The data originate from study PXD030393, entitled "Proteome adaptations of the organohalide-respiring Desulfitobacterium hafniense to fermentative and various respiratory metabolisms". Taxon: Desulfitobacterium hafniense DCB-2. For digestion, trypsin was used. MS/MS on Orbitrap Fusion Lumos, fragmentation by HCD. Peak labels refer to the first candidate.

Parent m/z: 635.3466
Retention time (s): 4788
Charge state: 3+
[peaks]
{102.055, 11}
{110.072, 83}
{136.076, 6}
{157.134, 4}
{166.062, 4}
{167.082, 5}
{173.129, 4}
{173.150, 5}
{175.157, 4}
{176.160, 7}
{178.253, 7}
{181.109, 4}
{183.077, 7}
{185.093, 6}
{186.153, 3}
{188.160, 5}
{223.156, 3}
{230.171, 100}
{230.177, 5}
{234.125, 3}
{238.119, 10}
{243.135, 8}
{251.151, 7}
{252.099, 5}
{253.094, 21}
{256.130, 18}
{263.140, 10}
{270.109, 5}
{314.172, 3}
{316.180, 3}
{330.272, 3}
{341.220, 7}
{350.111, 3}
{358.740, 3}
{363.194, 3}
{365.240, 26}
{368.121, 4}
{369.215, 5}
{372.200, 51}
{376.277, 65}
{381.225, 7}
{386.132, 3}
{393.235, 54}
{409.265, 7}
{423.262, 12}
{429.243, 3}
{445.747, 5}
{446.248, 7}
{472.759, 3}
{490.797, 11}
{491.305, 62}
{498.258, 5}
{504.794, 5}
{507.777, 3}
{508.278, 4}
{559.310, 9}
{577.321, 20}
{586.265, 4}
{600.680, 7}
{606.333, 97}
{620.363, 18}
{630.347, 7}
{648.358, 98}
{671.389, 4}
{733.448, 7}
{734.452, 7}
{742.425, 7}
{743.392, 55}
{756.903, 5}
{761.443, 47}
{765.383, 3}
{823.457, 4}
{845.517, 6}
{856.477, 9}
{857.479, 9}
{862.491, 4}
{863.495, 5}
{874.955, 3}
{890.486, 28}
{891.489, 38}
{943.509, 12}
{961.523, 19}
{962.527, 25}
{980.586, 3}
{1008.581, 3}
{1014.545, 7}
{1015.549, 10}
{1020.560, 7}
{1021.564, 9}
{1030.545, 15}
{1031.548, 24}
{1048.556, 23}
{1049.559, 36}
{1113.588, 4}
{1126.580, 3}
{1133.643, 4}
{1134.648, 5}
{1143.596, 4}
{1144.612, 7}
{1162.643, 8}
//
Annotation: 376.277 (y1 +K[TMT6plex]) | 491.305 (y2 +D) | 606.333 (y3 +D) | 743.392 (y4 +H) | 372.200 (y4^2) | 856.477 (y5 +L) | 943.509 (y6 +S) | 1014.545 (y7 +A) | 507.777 (y7^2) | 1143.596 (y8 +E) | 393.235 (b1 +[TMT6plex]-Y) | 577.321 (b3 +PS) | 648.358 (b4 +A) | 761.443 (b5 +I) | 890.486 (b6 +E) | 961.523 (b7 +A) | 1048.556 (b8 +S) | 363.194 (y4-H2O^2) | 559.310 (b3-H2O) | 630.347 (b4-H2O) | 1030.545 (b8-H2O) | 365.240 (a1) | 620.363 (a4) | 733.448 (a5) | 862.491 (a6) | 1020.560 (a8) | 167.082 (int PS-H2O) | 185.093 (int PS) | 223.156 (int LH-CO) | 238.119 (int PSA-H2O) | 243.135 (int IE) | 251.151 (int LH) | 253.094 (int HD) | 256.130 (int PSA) | 314.172 (int AIE) | 368.121 (int HDD) | 369.215 (int PSAI) | 498.258 (int PSAIE) | 102.055 (immonium E) | 110.072 (immonium H) | 136.076 (immonium Y) | 230.171 (cleaved tag) | 508.278 (y7^2 isotope) | 857.479 (y5 isotope) | 1021.564 (a8 isotope)
Putative peptide: [TMT6plex]-YPSAIEASLHDDK[TMT6plex]
P(correct): 0.99
Molecular formula: C79[13C]8H136N18[15N]2O27
Calculated mass: 1903.0093 Da
Error: +4.6 ppm
Intensity explained: 73%
Cleavages seen: 11 of 12
From protein: Oligopeptidase F (Dhaf_3050, B8G012)
Position in protein: 253-265
Species: Desulfitobacterium hafniense
Observed mass: 1903.018 Da